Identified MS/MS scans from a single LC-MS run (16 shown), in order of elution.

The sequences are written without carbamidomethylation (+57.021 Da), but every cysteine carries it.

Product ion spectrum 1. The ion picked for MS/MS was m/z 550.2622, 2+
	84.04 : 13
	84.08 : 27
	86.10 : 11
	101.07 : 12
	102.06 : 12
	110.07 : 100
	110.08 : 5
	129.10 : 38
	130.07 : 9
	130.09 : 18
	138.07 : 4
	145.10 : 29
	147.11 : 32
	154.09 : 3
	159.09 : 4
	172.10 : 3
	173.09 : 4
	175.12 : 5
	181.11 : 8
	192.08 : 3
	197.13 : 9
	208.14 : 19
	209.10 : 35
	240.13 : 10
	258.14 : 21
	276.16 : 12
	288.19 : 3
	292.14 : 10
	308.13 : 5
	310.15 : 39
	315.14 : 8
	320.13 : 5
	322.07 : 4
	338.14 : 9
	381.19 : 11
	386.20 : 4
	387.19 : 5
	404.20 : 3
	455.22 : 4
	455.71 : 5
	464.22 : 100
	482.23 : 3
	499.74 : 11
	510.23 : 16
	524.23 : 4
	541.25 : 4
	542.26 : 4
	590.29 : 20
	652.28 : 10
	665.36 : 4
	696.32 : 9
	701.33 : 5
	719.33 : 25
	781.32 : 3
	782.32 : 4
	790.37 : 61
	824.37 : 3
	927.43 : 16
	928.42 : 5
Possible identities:
* TAHAEWQEK | secure
Mods: none
Precursor error: +0.4 ppm
Source protein: Transketolase (RAM_14275, A0A9R0NVE1)
Fragment matches: 147.11 y1; 276.16 y2; 590.29 y4; 719.33 y5; 790.37 y6; 927.43 y7; 464.22 y7 2+; 499.74 y8 2+; 173.09 b2; 310.15 b3; 381.19 b4; 510.23 b5; 696.32 b6; 824.37 b7; 129.10 y1-H2O; 130.09 y1-NH3; 258.14 y2-H2O; 386.20 y3-H2O; 387.19 y3-NH3; 701.33 y5-H2O; 455.22 y7-H2O 2+; 455.71 y7-NH3 2+; 292.14 b3-H2O; 145.10 a2; 541.25 parent-H2O 2+; 181.11 int(AH-CO); 209.10 int(AH); 315.14 int(WQ); 320.13 int(HAE-H2O); 338.14 int(HAE); 84.04 imm. E-H2O; 84.08 imm. K-NH3; 101.07 imm. Q; 102.06 imm. E; 110.07 imm. H; 159.09 imm. W

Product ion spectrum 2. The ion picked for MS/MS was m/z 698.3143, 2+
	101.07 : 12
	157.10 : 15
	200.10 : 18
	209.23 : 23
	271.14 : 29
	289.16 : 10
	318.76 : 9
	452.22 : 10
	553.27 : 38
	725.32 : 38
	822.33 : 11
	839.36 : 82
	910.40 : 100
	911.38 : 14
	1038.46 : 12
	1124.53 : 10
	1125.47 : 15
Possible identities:
* VGNSQANGDTYNR | secure
Mods: none
Precursor error: -2.5 ppm
Source protein: PA14 domain-containing protein (RAM_10090, A0A9R0NTV0)
Fragment matches: 289.16 y2; 452.22 y3; 553.27 y4; 725.32 y6; 839.36 y7; 910.40 y8; 1038.46 y9; 1125.47 y10; 157.10 b2; 271.14 b3; 822.33 y7-NH3; 200.10 int(QA); 101.07 imm. Q

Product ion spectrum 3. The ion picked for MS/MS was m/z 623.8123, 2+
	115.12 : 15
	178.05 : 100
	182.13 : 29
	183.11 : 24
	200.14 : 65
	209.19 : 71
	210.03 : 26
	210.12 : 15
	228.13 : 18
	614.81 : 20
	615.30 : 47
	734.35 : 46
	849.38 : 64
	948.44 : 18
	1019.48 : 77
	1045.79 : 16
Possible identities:
* QVAVDYASHTR | probable
Mods: none
Precursor error: -0.1 ppm
Source protein: 6-deoxyerythronolide-B synthase (RAM_03165, A0A9R0NR65)
Fragment matches: 734.35 y6; 849.38 y7; 948.44 y8; 1019.48 y9; 228.13 b2; 210.12 b2-H2O; 200.14 a2; 614.81 parent-H2O 2+; 615.30 parent-NH3 2+

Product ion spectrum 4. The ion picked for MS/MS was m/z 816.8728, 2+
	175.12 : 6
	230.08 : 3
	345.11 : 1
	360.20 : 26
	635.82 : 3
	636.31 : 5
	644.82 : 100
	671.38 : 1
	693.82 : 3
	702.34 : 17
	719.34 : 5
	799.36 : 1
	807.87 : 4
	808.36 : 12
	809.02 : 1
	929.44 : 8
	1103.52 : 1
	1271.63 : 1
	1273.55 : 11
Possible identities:
* NDDPASASRPFDANR | probable
Mods: none
Precursor error: +1.4 ppm
Source protein: 3-oxoacyl-(Acyl carrier protein) synthase II (RAM_10670, A0A9R0NTZ9)
Fragment matches: 175.12 y1; 360.20 y3; 719.34 y6; 644.82 y12 2+; 702.34 y13 2+; 230.08 b2; 345.11 b3; 1273.55 b12; 1103.52 y10-NH3; 635.82 y12-H2O 2+; 636.31 y12-NH3 2+; 693.82 y13-NH3 2+; 807.87 parent-H2O 2+; 808.36 parent-NH3 2+

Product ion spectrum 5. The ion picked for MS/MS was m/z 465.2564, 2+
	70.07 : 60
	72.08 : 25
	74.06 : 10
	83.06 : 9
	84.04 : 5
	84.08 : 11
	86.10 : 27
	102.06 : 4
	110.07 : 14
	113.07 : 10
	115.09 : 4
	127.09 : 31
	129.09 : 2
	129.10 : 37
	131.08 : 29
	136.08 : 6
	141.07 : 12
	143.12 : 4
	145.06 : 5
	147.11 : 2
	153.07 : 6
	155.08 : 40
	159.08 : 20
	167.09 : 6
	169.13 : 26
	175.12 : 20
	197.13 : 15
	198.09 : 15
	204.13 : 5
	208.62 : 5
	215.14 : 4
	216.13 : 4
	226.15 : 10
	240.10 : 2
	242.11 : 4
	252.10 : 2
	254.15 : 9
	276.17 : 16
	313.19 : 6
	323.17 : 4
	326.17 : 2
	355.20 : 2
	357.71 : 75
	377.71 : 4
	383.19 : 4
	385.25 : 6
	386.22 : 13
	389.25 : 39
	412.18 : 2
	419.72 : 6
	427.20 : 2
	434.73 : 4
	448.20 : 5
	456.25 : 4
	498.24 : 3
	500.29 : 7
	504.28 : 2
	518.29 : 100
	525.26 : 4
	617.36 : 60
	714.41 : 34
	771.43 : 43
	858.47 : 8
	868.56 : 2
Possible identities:
* ASGPVELTR | secure
Mods: none
Precursor error: +0.5 ppm
Source protein: Two-component system response regulator (RAM_13340, A0A9R0U812)
Fragment matches: 175.12 y1; 276.17 y2; 389.25 y3; 518.29 y4; 617.36 y5; 714.41 y6; 357.71 y6 2+; 771.43 y7; 386.22 y7 2+; 858.47 y8; 159.08 b2; 500.29 y4-H2O; 377.71 y7-NH3 2+; 141.07 b2-H2O; 198.09 b3-H2O; 131.08 a2; 456.25 parent-H2O 2+; 127.09 int(GP-CO); 145.06 int(SG); 155.08 int(GP); 169.13 int(PV-CO); 197.13 int(PV); 215.14 int(LT); 242.11 int(SGP); 254.15 int(GPV); 326.17 int(PVE); 383.19 int(GPVE); 70.07 imm. P; 72.08 imm. V; 74.06 imm. T; 84.04 imm. E-H2O; 86.10 imm. L/I; 102.06 imm. E

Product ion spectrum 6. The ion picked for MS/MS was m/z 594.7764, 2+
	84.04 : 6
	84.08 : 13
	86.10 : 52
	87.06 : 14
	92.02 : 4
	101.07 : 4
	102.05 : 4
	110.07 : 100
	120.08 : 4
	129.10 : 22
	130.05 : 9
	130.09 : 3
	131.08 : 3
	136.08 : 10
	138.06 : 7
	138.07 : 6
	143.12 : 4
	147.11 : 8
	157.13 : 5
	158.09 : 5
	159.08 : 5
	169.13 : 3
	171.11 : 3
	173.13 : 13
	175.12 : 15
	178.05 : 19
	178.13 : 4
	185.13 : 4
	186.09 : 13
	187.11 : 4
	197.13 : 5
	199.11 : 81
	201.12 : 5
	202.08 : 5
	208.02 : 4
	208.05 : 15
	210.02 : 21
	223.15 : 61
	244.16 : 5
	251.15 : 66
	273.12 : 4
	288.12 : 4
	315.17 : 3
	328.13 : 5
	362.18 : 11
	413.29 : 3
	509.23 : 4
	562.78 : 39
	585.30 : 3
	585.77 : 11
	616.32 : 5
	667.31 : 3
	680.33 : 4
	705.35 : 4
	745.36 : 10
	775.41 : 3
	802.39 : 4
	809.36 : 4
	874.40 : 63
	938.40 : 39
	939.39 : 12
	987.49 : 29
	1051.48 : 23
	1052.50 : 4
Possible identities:
* HLEEWM[+15.9949]ATR | secure
Mods: oxidation on M6
Precursor error: -0.9 ppm
Source protein: Uncharacterized protein (RAM_11055, A0A9R0NU71)
Fragment matches: 175.12 y1; 809.36 y6; 938.40 y7; 1051.48 y8; 251.15 b2; 509.23 b4; 158.09 y1-NH3; 616.32 y5-CH4SO; 874.40 y7-CH4SO; 987.49 y8-CH4SO; 362.18 b3-H2O; 223.15 a2; 562.78 parent-CH4SO 2+; 585.77 parent-H2O 2+; 84.04 imm. E-H2O; 86.10 imm. L/I; 102.05 imm. E; 110.07 imm. H

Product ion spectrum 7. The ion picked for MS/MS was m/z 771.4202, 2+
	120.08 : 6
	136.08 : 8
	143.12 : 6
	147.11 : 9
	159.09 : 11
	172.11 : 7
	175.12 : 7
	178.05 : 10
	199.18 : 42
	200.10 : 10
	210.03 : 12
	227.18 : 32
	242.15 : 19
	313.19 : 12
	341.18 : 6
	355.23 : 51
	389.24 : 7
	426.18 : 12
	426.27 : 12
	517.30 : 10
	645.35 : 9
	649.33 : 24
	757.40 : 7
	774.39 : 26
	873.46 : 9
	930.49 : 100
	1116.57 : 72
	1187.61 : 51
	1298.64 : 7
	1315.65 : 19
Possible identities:
* ILQAWGVEQGAIEK | secure
Mods: none
Precursor error: +0.6 ppm
Source protein: ABC transporter substrate-binding protein (RAM_07615, A0A9R0NSY1)
Fragment matches: 147.11 y1; 389.24 y3; 517.30 y5; 645.35 y6; 774.39 y7; 873.46 y8; 930.49 y9; 1116.57 y10; 1187.61 y11; 1315.65 y12; 227.18 b2; 355.23 b3; 426.27 b4; 1298.64 y12-NH3; 649.33 y12-H2O 2+; 199.18 a2; 172.11 int(QA-CO); 200.10 int(QA); 242.15 int(LQ); 313.19 int(LQA); 159.09 imm. W

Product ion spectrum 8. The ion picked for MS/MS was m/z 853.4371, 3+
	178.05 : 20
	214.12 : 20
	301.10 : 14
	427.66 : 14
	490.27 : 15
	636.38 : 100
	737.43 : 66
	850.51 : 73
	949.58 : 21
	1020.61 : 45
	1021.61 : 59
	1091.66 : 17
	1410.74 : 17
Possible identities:
* AAASGELTETFACGTAAVITPVGHVK | probable
Mods: only the fixed ones
Precursor error: +1.9 ppm
Source protein: Branched-chain-amino-acid aminotransferase (RAM_11100, A0A9R0U7N7)
Fragment matches: 636.38 y6; 737.43 y7; 850.51 y8; 949.58 y9; 1020.61 y10; 1091.66 y11; 214.12 b3

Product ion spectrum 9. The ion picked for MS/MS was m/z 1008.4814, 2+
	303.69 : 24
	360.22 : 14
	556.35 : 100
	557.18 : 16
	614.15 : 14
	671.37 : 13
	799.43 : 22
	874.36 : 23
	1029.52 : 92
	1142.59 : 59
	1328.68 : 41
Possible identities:
* ISDDDAAWLTEGADPVAAAK | probable
Mods: none
Precursor error: -0.1 ppm
Source protein: Fructokinase (RAM_43265, A0A9R0P6G4)
Fragment matches: 360.22 y4; 556.35 y6; 671.37 y7; 799.43 y9; 1029.52 y11; 1142.59 y12; 1328.68 y13; 874.36 b8

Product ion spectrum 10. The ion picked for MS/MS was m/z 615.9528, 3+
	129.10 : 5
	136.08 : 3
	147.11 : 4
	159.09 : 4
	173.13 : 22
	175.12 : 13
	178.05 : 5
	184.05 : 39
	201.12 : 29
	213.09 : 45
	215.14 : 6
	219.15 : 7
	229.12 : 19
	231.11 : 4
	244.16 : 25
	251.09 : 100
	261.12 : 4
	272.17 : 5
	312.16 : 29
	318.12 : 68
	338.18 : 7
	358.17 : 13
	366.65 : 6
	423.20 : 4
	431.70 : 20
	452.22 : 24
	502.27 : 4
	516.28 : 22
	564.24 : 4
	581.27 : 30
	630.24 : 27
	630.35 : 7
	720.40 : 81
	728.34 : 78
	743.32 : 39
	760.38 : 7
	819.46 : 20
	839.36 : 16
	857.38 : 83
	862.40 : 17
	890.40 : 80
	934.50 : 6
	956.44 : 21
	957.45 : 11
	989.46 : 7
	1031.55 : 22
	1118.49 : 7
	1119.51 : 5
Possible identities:
* GEGRDDLFVEFENYR | secure
Mods: none
Precursor error: +2.0 ppm
Source protein: Uncharacterized protein (RAM_07185, A0A9R0U6T3)
Fragment matches: 175.12 y1; 338.18 y2; 452.22 y3; 581.27 y4; 728.34 y5; 857.38 y6; 956.44 y7; 630.24 b6; 743.32 b7; 890.40 b8; 989.46 b9; 1118.49 b10; 564.24 y4-NH3; 839.36 y6-H2O; 862.40 a8; 136.08 imm. Y

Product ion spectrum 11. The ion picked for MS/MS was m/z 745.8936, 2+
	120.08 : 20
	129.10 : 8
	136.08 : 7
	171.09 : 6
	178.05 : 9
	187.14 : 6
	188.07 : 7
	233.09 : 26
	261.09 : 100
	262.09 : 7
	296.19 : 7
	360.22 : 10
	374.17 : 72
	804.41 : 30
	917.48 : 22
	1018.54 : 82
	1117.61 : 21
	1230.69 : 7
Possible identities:
* MELVTISDIEAAAK | probable
Mods: none
Precursor error: +1.9 ppm
Source protein: threonine ammonia-lyase (RAM_44045, A0A9R0UDT4)
Fragment matches: 360.22 y4; 804.41 y8; 917.48 y9; 1018.54 y10; 1117.61 y11; 1230.69 y12; 261.09 b2; 374.17 b3; 129.10 y1-H2O; 233.09 a2

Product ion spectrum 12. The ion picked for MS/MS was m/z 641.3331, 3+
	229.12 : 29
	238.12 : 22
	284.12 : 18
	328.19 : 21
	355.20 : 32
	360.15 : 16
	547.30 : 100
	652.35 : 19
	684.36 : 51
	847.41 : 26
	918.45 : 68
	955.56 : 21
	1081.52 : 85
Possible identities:
* ETAVLDLVYAYHPQFR | probable
Mods: none
Precursor error: +2.1 ppm
Source protein: Arginine deiminase (arcA, A0A9R0NQB8)
Fragment matches: 547.30 y4; 684.36 y5; 847.41 y6; 918.45 y7; 1081.52 y8; 284.12 b3-H2O; 229.12 int(LD); 328.19 int(VLD)

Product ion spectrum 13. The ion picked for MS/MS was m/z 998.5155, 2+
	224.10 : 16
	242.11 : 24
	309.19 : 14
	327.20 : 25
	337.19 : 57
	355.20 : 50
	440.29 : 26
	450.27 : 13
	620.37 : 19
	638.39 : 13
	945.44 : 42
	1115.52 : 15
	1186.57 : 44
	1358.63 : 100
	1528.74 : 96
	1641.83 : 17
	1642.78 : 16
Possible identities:
* GPSLIGIGDAAVYFQTSSGR | probable
Mods: none
Precursor error: +5.2 ppm
Source protein: Cytochrome bc1 complex cytochrome c subunit (RAM_11210, A0A9R0NUC5)
Fragment matches: 945.44 y8; 1358.63 y13; 1528.74 y15; 1641.83 y16; 242.11 b3; 355.20 b4; 638.39 b7; 224.10 b3-H2O; 337.19 b4-H2O; 450.27 b5-H2O; 620.37 b7-H2O; 327.20 a4

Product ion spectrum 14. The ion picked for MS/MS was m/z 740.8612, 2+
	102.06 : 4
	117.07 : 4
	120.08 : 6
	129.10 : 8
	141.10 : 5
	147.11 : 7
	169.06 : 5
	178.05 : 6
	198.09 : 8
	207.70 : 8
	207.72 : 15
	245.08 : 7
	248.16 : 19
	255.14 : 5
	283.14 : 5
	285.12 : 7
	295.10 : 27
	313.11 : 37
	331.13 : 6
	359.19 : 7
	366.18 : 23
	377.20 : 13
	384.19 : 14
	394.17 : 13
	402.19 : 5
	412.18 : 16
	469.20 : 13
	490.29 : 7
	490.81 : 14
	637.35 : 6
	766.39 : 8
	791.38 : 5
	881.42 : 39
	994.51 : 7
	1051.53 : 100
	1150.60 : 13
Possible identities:
* EGGSVGIDEFLETK | secure
Mods: none
Precursor error: -1.0 ppm
Source protein: Succinate-semialdehyde dehydrogenase (NADP+) (RAM_40480, A0A9R0P572)
Fragment matches: 147.11 y1; 248.16 y2; 377.20 y3; 490.29 y4; 637.35 y5; 766.39 y6; 881.42 y7; 994.51 y8; 1051.53 y9; 1150.60 y10; 331.13 b4; 129.10 y1-H2O; 359.19 y3-H2O; 169.06 b2-H2O; 313.11 b4-H2O; 412.18 b5-H2O; 469.20 b6-H2O; 102.06 a1; 245.08 int(DE); 120.08 imm. F

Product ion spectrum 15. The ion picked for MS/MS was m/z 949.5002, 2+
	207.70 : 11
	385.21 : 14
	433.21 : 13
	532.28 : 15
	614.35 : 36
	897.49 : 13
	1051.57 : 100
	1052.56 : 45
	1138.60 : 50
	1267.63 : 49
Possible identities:
* VDLGFVESPGPWPGLATR | probable
Mods: none
Precursor error: +6.6 ppm
Source protein: LysR family transcriptional regulator (RAM_21185, A0A9R0NXZ5)
Fragment matches: 614.35 y6; 897.49 y8; 1051.57 y10; 1138.60 y11; 1267.63 y12; 385.21 b4; 532.28 b5; 433.21 int(DLGF)

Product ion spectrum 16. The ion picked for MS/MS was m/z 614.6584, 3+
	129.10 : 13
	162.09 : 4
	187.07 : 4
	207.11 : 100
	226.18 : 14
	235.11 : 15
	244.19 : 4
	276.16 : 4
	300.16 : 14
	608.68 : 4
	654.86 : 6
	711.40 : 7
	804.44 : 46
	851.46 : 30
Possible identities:
* SFGELLDTKPEHLVEK | probable
Mods: none
Precursor error: -2.0 ppm
Source protein: Large ribosomal subunit protein uL13 (rplM, A0A9R0NRE3)
Fragment matches: 276.16 y2; 851.46 y7; 654.86 y11 2+; 711.40 y12 2+; 804.44 y14 2+; 235.11 b2; 129.10 y1-H2O; 207.11 a2; 187.07 int(GE); 300.16 int(GEL)

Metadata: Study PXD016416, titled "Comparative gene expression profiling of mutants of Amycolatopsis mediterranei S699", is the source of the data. Species sampled: Amycolatopsis mediterranei S699. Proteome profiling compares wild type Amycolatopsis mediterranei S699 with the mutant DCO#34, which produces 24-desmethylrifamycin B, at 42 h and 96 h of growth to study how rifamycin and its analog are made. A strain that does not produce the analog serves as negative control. Conditions of this sample: material: cells. Digested with trypsin. Mass spectrometer: Q Exactive.